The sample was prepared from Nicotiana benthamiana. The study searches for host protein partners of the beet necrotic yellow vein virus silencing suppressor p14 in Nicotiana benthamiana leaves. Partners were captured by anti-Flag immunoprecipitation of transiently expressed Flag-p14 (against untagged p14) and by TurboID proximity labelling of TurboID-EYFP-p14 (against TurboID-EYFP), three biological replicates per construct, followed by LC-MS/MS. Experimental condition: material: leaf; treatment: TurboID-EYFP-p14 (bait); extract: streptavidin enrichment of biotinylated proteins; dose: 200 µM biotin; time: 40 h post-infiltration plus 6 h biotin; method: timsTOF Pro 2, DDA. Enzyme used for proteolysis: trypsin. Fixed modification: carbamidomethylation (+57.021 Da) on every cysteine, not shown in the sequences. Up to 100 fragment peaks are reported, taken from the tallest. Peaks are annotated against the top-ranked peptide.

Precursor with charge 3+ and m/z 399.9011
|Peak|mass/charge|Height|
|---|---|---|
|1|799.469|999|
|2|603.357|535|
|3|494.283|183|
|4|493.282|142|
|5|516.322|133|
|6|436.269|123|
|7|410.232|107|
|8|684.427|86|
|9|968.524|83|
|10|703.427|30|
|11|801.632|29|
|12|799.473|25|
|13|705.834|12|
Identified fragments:
493.282	y10 2+
516.322	y5
603.357	y6
684.427	y7-H2O
799.473	y8
968.524	y10-NH3
Best hit: LVDAPVSGGVKR
Reliability: probable
Mass error: -5.2 ppm; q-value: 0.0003